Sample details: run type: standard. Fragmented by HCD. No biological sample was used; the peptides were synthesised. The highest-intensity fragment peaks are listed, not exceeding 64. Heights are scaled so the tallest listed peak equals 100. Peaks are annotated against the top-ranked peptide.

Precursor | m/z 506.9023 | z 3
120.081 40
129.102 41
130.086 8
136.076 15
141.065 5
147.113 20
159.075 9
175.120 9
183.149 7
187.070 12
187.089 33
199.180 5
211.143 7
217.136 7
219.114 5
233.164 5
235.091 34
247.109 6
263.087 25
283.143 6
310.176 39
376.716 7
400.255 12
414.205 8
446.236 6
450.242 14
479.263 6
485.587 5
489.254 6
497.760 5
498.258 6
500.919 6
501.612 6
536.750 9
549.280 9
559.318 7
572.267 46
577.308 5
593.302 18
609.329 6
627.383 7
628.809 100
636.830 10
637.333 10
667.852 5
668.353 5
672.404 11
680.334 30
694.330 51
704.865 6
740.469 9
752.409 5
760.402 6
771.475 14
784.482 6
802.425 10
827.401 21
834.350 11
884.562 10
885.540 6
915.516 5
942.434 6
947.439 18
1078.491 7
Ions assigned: 147.113 -> y1 +K, 310.176 -> y2 +Y, 536.750 -> y8(2+), 572.267 -> y9(2+) +A, 628.809 -> y10(2+) +I, 694.330 -> y11(2+) +M, 263.087 -> b2 +MM, 129.102 -> y1-H2O, 130.086 -> y1-NH3, 235.091 -> a2, 136.076 -> imm. Y
Best match: MMIALSRMC(+57.02)DYK
Assignment confidence: 99%
Runners-up: nothing close
Mods: carbamidomethylation on C9
Formula: C63H107N17O18S4
Calculated mass: 1517.6863 Da
Explained intensity: 43%
Precursor neutral mass: 1517.685 Da